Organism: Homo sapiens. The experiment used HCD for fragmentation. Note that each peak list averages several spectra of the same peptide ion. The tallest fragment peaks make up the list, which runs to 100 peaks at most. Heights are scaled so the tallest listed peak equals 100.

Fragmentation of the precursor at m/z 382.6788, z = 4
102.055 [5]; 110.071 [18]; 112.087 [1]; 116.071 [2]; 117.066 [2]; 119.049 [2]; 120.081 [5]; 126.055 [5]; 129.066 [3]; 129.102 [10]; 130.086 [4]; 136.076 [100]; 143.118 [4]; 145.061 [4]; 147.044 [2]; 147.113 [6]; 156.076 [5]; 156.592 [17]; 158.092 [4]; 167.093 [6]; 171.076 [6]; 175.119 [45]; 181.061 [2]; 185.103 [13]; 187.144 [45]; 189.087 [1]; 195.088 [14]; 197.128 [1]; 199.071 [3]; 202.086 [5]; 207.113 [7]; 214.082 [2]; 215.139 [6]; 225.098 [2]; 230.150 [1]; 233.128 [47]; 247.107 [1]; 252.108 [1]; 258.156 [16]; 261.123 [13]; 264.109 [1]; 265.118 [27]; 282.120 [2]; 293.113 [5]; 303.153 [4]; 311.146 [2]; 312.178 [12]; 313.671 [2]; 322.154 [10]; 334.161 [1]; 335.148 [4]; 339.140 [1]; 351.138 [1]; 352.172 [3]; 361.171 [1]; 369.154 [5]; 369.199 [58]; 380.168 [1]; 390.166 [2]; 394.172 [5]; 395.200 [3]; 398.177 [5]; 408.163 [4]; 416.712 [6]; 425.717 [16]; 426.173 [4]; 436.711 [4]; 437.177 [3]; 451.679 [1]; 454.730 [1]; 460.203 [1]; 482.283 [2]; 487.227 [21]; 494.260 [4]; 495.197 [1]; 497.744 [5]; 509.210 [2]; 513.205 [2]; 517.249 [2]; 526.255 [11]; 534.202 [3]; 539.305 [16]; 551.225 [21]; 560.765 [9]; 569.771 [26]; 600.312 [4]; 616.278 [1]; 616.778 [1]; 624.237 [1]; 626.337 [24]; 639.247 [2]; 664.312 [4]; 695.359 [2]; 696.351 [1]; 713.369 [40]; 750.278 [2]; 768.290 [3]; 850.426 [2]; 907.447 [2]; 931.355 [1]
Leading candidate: PYESGSGHSSGLGHR
Confidence in the match: secure, 99%
Competing matches: -
PTMs: none
Chemical formula: C63H94N22O23
Calculated mass: 1526.6862 Da
Protein: Hornerin (HRNR, Q86YZ3)
Order not fixed by the main ion series: P1-Y2
Peak identities: {"imm(E)": 102.055, "imm(H)": 110.071, "imm(R-NH3)": 112.087, "int SG-CO": 117.066, "imm(Y)": 136.076, "int SG": 145.061, "y2++": 156.592, "y1-NH3": 158.092, "int GH-CO": 167.093, "y1": 175.119, "y3++": 185.103, "int GH": 195.088, "int GSG": 202.086, "int HS": 225.098, "a2": 233.128, "b2": 261.123, "int SGH-H2O": 264.109, "int YE-CO": 265.118, "int SGH": 282.120, "int YE": 293.113, "y9+++": 303.153, "y2": 312.178, "y6++": 313.671, "int GSGH": 339.140, "y3-NH3": 352.172, "int SGHS": 369.154, "y3": 369.199, "b3": 390.166, "y8-H2O++": 416.712, "y8++": 425.717, "y4": 482.283, "b10++": 495.197, "y10++": 497.744, "y11-H2O++": 517.249, "y11++": 526.255, "y5": 539.305, "y12-H2O++": 560.765, "y12++": 569.771, "y6": 626.337, "y7-H2O": 695.359, "y7-H2O M+1": 696.351, "y7": 713.369, "y8": 850.426, "y9": 907.447}